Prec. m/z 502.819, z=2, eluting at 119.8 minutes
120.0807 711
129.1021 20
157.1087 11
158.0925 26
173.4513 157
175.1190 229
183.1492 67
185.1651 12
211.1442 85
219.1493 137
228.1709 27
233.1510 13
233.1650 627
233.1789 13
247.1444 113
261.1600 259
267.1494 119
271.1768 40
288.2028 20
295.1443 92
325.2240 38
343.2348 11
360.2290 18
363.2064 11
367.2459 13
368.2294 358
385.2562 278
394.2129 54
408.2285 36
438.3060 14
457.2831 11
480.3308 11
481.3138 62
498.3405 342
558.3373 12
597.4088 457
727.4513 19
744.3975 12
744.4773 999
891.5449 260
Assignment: IFFVLPLR
Posterior probability: 99%
Mods: none; Calculated mass: 1003.6219 Da; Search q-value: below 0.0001; Neutral mass: 1003.623 Da; Stretches of unproven order: none
Marked peaks:
| m/z | ion |
|---|---|
| 120.0807 | imm(F) |
| 157.1087 | y1-H2O |
| 158.0925 | y1-NH3 |
| 175.1190 | y1 |
| 183.1492 | LP-CO internal |
| 211.1442 | LP internal |
| 219.1493 | FV-CO internal |
| 233.1650 | a2 |
| 247.1444 | FV internal |
| 261.1600 | b2 |
| 267.1494 | FF-CO internal |
| 271.1768 | y2-NH3 |
| 288.2028 | y2 |
| 295.1443 | FF internal |
| 360.2290 | FVL internal |
| 367.2459 | y3-H2O |
| 368.2294 | y3-NH3 |
| 385.2562 | y3 |
| 394.2129 | FFV internal |
| 408.2285 | b3 |
| 457.2831 | FVLP internal |
| 480.3308 | y4-H2O |
| 481.3138 | y4-NH3 |
| 498.3405 | y4 |
| 597.4088 | y5 |
| 727.4513 | y6-NH3 |
| 744.4773 | y6 |
| 891.5449 | y7 |

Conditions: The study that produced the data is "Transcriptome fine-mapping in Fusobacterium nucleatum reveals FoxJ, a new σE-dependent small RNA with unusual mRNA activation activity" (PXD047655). Sample organism: Fusobacterium nucleatum subsp. nucleatum ATCC 23726. The sample: strain: ATCC 23726; material: cells; genome: NZ_CP028109.1. The sample was digested using trypsin. The measurements used Orbitrap Fusion as the mass spectrometer and HCD for fragmentation.